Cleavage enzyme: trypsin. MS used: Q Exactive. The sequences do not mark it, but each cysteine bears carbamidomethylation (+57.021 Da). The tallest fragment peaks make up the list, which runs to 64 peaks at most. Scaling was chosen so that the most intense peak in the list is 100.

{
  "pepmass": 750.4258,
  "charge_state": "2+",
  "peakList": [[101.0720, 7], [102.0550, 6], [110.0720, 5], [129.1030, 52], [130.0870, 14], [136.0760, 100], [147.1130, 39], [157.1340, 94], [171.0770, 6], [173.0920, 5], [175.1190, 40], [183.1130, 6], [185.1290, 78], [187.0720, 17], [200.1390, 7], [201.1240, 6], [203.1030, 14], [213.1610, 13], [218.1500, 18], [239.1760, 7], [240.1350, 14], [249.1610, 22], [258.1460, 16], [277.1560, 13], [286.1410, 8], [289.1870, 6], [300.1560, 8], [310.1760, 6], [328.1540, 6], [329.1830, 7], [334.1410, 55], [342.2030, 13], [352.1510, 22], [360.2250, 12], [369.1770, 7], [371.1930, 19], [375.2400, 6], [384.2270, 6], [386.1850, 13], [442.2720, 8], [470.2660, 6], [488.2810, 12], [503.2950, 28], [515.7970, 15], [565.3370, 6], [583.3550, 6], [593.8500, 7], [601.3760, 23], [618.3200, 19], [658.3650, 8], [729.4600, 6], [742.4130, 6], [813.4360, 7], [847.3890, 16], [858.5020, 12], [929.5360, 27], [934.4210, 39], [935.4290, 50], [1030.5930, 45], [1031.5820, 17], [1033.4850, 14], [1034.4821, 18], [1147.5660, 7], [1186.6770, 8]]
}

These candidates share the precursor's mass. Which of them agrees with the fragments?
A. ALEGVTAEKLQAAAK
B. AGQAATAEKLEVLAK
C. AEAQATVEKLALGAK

Result: A, ALEGVTAEKLQAAAK.

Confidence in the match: near certain, 99%
Interpreted peaks:
157.1340	a2
185.1290	b2
129.1030	y1-H2O
1030.5930	y10
147.1130	y1
929.5360	y9
601.3760	y6
371.1930	b4
218.1500	y2
258.1460	int GVT
515.7970	y10++
240.1350	int GVT-H2O
130.0870	y1-NH3
858.5020	y8
360.2250	y4
488.2810	y5
1186.6770	y12
658.3650	y13++
300.1560	int LEG
286.1410	int EGV
101.0720	imm(Q)
593.8500	y12++
329.1830	int AEK
200.1390	y2-H2O
289.1870	y3
201.1240	y2-NH3
384.2270	int LQAA
729.4600	y7
470.2660	b5
565.3370	y11++
102.0550	imm(E)